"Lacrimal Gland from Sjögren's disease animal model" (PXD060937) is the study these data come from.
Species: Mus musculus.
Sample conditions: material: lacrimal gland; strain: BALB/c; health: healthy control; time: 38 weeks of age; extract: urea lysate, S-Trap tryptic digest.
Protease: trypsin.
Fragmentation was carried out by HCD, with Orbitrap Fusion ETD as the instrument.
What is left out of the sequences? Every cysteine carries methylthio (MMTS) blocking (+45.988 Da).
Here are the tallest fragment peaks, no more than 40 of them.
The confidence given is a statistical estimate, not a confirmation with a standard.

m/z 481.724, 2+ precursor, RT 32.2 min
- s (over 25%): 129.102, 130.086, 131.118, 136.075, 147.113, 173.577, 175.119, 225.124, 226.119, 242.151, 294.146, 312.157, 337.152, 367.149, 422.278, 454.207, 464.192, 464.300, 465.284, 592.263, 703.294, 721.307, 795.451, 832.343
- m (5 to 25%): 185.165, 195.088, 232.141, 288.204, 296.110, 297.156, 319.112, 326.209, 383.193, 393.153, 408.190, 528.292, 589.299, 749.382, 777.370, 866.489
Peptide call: LQEPQACK (99%)
PTMs: only the fixed ones | Share of listed intensity explained: 39% | Bonds covered: 5 of 7 | Organism: Mus musculus | Measured neutral mass: 961.433 Da
Peaks accounted for:
147.113,y1
296.110,y2
367.149,y3
592.263,y5
721.307,y6
242.151,b2
129.102,y1-18
130.086,y1-17
703.294,y6-18
832.343,y7-17
225.124,b2-17
297.156,internal PQA